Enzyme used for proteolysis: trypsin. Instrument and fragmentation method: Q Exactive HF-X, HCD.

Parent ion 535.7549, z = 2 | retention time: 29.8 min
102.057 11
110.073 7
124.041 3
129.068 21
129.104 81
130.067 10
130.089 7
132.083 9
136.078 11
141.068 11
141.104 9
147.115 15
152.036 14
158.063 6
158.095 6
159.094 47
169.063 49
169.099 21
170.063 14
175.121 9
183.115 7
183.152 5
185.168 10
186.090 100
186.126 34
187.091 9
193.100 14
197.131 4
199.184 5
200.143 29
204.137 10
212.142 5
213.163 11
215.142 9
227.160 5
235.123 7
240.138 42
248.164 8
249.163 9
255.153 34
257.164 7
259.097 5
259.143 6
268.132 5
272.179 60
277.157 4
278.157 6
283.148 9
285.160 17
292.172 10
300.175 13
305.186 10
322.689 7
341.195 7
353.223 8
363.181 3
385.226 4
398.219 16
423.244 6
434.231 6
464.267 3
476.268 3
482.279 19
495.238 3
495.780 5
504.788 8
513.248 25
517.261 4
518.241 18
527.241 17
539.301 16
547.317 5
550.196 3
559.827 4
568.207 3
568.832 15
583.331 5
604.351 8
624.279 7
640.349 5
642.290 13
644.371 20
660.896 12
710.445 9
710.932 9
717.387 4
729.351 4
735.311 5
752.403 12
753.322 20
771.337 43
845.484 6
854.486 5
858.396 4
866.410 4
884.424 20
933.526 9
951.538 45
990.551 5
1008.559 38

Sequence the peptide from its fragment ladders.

Precursor m/z 535.7549 at 2+ works out to 1069.495 Da neutral mass.

Start at 19.018 (water plus a proton) and follow the y series from the C-terminus:
y1 147.115: +128.097 = K
y2 204.137: +57.022 = G
y3 341.195: +137.058 = H
y4 398.219: +57.024 = G
y5 513.248: +115.029 = tentatively D
y6 642.290: +129.042 = E
y7 771.337: +129.047 = E
y8 884.424: +113.087 = L/I
MH+ exceeds the last y ion by 186.08, corresponding to W

Putting the steps together: WLEE{115.029}GHGK. This is not a full sequence. I and L are not distinguished.

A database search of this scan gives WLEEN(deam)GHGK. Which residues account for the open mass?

N(deam) weighs 115.027, for the gap of 115.029.
The peptide's calculated mass is 1069.483 Da.

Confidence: near certain, 99%
Peak annotations:
147.115  y1
204.137  y2
341.195  y3
398.219  y4
513.248  y5
642.290  y6
771.337  y7
884.424  y8
300.175  b2
129.104  y1-H2O
130.089  y1-NH3
186.126  y2-H2O
624.279  y6-H2O
753.322  y7-H2O
866.410  y8-H2O
272.179  a2
527.241  precursor-NH3^2+
102.057  imm(E)
110.073  imm(H)
159.094  imm(W)